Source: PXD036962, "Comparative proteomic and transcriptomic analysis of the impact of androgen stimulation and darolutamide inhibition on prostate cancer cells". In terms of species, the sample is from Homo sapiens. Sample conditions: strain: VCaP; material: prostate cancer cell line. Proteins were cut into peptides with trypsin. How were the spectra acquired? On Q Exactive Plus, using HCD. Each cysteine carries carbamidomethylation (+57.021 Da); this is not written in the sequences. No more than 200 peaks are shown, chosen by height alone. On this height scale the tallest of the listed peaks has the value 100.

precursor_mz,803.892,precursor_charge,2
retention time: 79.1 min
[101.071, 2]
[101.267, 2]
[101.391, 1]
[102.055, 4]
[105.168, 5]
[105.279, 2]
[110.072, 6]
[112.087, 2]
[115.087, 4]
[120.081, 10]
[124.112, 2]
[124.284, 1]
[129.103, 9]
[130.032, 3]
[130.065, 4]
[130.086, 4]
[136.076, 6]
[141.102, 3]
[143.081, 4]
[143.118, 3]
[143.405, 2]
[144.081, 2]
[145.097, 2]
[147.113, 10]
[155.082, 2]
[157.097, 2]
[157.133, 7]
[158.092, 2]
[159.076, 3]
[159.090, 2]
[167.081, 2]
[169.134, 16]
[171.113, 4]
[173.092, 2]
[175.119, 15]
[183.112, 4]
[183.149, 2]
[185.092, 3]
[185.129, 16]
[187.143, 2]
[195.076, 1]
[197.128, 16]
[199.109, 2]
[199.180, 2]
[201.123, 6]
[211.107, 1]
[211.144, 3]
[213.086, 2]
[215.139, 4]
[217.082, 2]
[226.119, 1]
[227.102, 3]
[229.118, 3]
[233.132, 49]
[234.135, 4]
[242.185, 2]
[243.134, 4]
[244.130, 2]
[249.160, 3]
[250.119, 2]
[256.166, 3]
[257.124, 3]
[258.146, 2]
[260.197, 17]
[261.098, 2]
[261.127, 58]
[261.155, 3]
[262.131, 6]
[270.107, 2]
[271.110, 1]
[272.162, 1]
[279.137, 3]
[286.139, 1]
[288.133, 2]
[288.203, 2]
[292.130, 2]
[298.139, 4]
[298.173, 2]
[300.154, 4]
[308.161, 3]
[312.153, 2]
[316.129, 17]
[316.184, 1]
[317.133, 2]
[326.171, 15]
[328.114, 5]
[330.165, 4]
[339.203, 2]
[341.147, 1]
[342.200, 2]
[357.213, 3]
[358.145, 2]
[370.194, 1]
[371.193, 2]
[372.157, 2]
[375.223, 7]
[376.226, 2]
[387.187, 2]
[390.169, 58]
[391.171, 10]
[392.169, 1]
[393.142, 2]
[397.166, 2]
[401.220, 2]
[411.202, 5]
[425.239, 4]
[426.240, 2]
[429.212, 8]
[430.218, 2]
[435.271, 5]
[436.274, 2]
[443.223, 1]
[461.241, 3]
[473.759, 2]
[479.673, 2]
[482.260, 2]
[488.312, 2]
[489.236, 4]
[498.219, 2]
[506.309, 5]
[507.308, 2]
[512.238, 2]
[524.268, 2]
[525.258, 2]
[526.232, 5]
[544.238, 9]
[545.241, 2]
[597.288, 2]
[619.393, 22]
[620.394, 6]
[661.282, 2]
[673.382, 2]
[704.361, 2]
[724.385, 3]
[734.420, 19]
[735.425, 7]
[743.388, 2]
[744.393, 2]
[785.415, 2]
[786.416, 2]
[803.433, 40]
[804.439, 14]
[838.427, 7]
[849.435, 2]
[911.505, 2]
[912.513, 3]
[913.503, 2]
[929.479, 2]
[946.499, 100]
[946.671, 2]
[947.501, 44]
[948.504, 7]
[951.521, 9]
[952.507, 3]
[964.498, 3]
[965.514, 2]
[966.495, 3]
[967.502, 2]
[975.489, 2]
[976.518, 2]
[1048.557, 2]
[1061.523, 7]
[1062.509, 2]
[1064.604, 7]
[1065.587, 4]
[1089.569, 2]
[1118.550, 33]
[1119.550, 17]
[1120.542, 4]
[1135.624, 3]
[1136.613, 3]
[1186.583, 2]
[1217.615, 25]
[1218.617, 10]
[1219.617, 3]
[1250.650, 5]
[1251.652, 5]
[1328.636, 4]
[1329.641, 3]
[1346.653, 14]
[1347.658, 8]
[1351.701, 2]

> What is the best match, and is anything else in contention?
M(ox)LEVGDPDDLAFLR
How sure: 99%

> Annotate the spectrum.
m/z 102.055: immonium E
m/z 112.087: immonium R-NH3
m/z 120.081: immonium F
m/z 129.103: int VG-CO
m/z 157.097: int VG
m/z 157.133: int LA-CO
m/z 158.092: y1-NH3
m/z 175.119: y1
m/z 185.092: int DP-CO
m/z 185.129: int LA
m/z 197.128: b2-CH4SO
m/z 201.123: int EV-CO
m/z 211.107: int EV-H2O
m/z 213.086: int DP
m/z 215.139: int LE-CO
m/z 229.118: int EV
m/z 233.132: a2
m/z 234.135: a2 13C
m/z 243.134: int LE
m/z 261.127: b2
m/z 262.131: b2 13C
m/z 270.107: int GDP
m/z 286.139: int EVG
m/z 288.203: y2
m/z 300.154: int DLA
m/z 326.171: b3-CH4SO
m/z 328.114: int DPD
m/z 342.200: int LEV
m/z 372.157: b3-H2O
m/z 390.169: b3
m/z 391.171: b3 13C
m/z 425.239: b4-CH4SO
m/z 426.240: b4-CH4SO 13C
m/z 435.271: y3
m/z 436.274: y3 13C
m/z 461.241: a4
m/z 482.260: b5-CH4SO
m/z 489.236: b4
m/z 506.309: y4
m/z 507.308: y4 13C
m/z 512.238: int PDDLA
m/z 597.288: b6-CH4SO
m/z 619.393: y5
m/z 620.394: y5 13C
m/z 661.282: b6
m/z 734.420: y6
m/z 735.425: y6 13C
m/z 929.479: y8-NH3
m/z 946.499: y8
m/z 947.501: y8 13C
m/z 948.504: y8 13C2
m/z 1061.523: y9
m/z 1118.550: y10
m/z 1119.550: y10 13C
m/z 1217.615: y11
m/z 1218.617: y11 13C
m/z 1219.617: y11 13C2
m/z 1328.636: y12-H2O
m/z 1329.641: y12-H2O 13C
m/z 1346.653: y12
m/z 1347.658: y12 13C